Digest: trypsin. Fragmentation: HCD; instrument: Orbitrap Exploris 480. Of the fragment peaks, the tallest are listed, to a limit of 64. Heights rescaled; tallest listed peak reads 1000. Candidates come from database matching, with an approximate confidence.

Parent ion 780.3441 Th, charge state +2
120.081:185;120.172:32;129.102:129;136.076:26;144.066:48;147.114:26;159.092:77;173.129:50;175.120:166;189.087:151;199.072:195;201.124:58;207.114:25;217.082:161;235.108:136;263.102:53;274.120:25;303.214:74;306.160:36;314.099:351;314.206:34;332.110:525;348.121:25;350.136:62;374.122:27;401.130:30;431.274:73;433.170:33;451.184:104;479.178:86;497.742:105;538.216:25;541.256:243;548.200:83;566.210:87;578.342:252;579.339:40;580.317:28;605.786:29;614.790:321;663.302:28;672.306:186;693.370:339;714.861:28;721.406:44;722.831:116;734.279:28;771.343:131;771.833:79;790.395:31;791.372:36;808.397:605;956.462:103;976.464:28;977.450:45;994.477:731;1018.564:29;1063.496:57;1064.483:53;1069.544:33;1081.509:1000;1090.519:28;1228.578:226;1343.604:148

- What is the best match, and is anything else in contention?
  DTDFSWDDFQKR 0.99

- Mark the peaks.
  120.081 is immonium F, 159.092 is immonium W, 175.120 is y_1, 189.087 is a_2, 199.072 is b_2-H2O, 207.114 is int FS-CO, 217.082 is b_2, 235.108 is int FS, 263.102 is int DF, 274.120 is int SW, 303.214 is y_2, 314.099 is b_3-H2O, 332.110 is b_3, 350.136 is int DFS, 431.274 is y_3, 451.184 is a_4, 479.178 is b_4, 497.742 is y_7 2+, 538.216 is a_5, 541.256 is y_8 2+, 548.200 is b_5-H2O, 566.210 is b_5, 578.342 is y_4, 605.786 is y_9-H2O 2+, 614.790 is y_9 2+, 663.302 is y_10-H2O 2+, 672.306 is y_10 2+, 693.370 is y_5, 722.831 is y_11 2+, 734.279 is b_6-H2O, 771.343 is parent-H2O 2+, 771.833 is parent-NH3 2+, 791.372 is y_6-NH3, 808.397 is y_6, 976.464 is y_7-H2O, 977.450 is y_7-NH3, 994.477 is y_7, 1063.496 is y_8-H2O, 1064.483 is y_8-NH3, 1081.509 is y_8, 1228.578 is y_9, 1343.604 is y_10